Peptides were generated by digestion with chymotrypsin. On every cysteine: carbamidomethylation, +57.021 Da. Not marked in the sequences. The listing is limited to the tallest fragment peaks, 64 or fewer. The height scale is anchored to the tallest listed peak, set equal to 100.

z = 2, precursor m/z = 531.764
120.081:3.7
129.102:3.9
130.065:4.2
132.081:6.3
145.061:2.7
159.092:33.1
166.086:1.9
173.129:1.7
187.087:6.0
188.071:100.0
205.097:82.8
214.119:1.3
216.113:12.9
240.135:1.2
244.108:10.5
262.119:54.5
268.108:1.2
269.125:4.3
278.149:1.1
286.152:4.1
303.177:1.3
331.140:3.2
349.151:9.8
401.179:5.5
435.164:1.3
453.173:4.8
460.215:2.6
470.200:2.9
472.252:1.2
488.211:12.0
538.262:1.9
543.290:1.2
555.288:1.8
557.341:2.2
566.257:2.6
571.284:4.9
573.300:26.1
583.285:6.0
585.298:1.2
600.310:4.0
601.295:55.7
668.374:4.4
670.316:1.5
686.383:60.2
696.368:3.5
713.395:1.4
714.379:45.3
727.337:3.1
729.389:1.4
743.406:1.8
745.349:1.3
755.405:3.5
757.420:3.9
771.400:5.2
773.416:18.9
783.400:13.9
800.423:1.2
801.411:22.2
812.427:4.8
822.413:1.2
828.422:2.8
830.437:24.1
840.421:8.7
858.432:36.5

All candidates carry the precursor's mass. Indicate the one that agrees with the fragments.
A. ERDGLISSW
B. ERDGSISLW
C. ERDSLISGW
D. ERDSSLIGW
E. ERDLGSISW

Result: C, ERDSLISGW. In terms of matched b and y ions, the counts are 6 for A, 5 for B, 10 for C, 7 for D and 6 for E.

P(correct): 0.99
Identified fragments: 145.061 -> int SG, 159.092 -> imm(W), 187.087 -> y1-H2O, 205.097 -> y1, 244.108 -> y2-H2O, 262.119 -> y2, 269.125 -> b2-NH3, 286.152 -> b2, 331.140 -> y3-H2O, 349.151 -> y3, 401.179 -> b3, 460.215 -> a4, 470.200 -> b4-H2O, 472.252 -> int RDSL, 488.211 -> b4, 573.300 -> a5, 583.285 -> b5-H2O, 601.295 -> b5, 686.383 -> a6, 696.368 -> b6-H2O, 714.379 -> b6, 773.416 -> a7, 783.400 -> b7-H2O, 801.411 -> b7, 830.437 -> a8, 840.421 -> b8-H2O, 858.432 -> b8